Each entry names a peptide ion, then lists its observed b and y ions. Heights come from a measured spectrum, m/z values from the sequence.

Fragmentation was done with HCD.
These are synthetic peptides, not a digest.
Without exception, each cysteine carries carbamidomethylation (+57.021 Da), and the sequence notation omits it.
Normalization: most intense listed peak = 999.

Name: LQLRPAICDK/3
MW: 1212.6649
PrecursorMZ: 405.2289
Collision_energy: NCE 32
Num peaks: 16
147.113 474 y1
242.150 178 b2
256.171 20 b4^2
262.140 459 y2
352.176 80 y6^2
422.170 556 y3
430.226 98 y7^2
486.768 999 y8^2
511.335 28 b4
535.254 125 y4
550.798 767 y9^2
606.292 67 y5
679.425 317 b6
703.344 385 y6
792.509 18 b7
859.445 28 y7

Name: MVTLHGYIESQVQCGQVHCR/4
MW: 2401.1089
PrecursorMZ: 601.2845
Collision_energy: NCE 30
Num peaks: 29
175.119 272 y1
231.116 395 b2
236.608 59 y3^2
286.142 83 y4^2
335.150 439 y2
378.682 81 y6^2
458.697 462 y7^2
472.209 757 y3
522.727 402 y8^2
566.279 92 b10^2
571.277 291 y4
572.261 999 y9^2
636.290 198 y10^2
639.328 68 b6
653.297 570 y16^3
679.806 813 y11^2
699.336 202 y5
724.674 402 y18^3
744.328 389 y12^2
756.357 583 y6
757.697 309 y19^3
800.870 188 y13^2
802.392 669 b7
910.912 312 y15^2
915.476 390 b8
916.388 851 y7
979.441 86 y16^2
1044.446 621 y8
1143.515 190 y9

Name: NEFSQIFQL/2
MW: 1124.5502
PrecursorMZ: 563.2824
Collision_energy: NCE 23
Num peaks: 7
132.102 735 y1
244.093 312 b2
260.160 477 y2
407.229 280 y3
606.252 357 b5
719.336 999 b6
994.463 252 b8

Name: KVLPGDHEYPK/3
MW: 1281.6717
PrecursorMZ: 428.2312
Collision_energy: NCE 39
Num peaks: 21
147.113 324 y1
228.171 62 b2
244.166 999 y2
337.169 82 y5^2
341.255 145 b3
374.211 105 b7^2
394.682 39 y6^2
407.229 291 y3
423.193 106 y7^2
438.732 83 b8^2
471.719 741 y8^2
495.329 9 b5
520.264 50 b9^2
528.261 23 y9^2
610.356 100 b6
673.330 166 y5
747.415 30 b7
788.357 57 y6
845.379 239 y7
876.457 15 b8
942.432 208 y8

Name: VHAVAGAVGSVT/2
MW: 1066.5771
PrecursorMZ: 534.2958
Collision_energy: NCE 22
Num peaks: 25
120.066 175 y1
219.134 346 y2
237.135 58 b2
303.672 8 b7^2
306.166 43 y3
308.172 42 b3
353.206 217 b8^2
363.187 158 y4
381.716 221 b9^2
407.240 75 b4
425.233 576 b10^2
462.256 141 y5
474.767 290 b11^2
478.277 67 b5
533.293 12 y6
535.299 32 b6
590.314 22 y7
606.336 324 b7
661.352 36 y8
705.404 405 b8
760.420 6 y9
762.426 187 b9
831.457 999 y10
849.458 662 b10
948.526 75 b11